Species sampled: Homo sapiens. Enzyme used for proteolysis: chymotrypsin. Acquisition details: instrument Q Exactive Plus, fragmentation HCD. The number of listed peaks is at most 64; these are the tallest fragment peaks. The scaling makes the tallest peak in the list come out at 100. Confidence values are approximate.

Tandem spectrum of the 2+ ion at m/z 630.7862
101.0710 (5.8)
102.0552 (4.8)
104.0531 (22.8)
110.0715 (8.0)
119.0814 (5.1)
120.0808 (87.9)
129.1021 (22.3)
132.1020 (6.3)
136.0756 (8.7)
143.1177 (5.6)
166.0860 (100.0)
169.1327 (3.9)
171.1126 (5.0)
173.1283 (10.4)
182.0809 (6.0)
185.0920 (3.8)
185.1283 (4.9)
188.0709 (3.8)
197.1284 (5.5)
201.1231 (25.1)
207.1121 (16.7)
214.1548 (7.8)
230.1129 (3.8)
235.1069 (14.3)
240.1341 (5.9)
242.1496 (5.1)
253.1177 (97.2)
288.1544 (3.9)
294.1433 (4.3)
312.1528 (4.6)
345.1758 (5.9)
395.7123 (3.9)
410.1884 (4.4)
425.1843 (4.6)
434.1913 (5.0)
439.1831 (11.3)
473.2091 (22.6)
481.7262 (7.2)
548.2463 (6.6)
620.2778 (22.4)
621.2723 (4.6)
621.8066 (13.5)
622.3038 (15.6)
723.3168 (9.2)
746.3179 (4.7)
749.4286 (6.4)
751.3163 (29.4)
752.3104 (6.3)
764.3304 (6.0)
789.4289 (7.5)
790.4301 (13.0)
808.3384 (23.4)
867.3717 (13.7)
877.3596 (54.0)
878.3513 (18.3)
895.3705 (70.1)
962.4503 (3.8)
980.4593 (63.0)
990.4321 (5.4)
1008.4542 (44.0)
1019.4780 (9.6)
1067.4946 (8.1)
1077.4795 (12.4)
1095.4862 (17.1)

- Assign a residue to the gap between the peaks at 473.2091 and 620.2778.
  The peaks are 147.0687 apart, matching phenylalanine (F) with residue mass 147.0684.

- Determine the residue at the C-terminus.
  Phenylalanine, i.e. F.

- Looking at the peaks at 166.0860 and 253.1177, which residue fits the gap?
  Observed 87.0317, residue mass 87.0320, matched to serine (S).

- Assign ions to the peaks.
  m/z 166.0860: y1
m/z 253.1177: y2
m/z 473.2091: b4
m/z 620.2778: b5
m/z 751.3163: b6
m/z 808.3384: b7
m/z 895.3705: b8
m/z 1008.4542: b9
m/z 1095.4862: b10
m/z 548.2463: b10^2+
m/z 235.1069: y2-H2O
m/z 877.3596: b8-H2O
m/z 878.3513: b8-NH3
m/z 439.1831: b8-H2O^2+
m/z 1077.4795: b10-H2O
m/z 867.3717: a8
m/z 980.4593: a9
m/z 1067.4946: a10
m/z 173.1283: internal SL-CO
m/z 201.1231: internal SL
m/z 288.1544: internal SLS
m/z 345.1758: internal GSLS
m/z 104.0531: M immonium
m/z 120.0808: F immonium

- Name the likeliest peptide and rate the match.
  SRNDFMGSLSF
P(correct): 99%
Could also be: nothing close

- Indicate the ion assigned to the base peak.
  m/z 166.0860: y1, the last residue (F), charge 1+.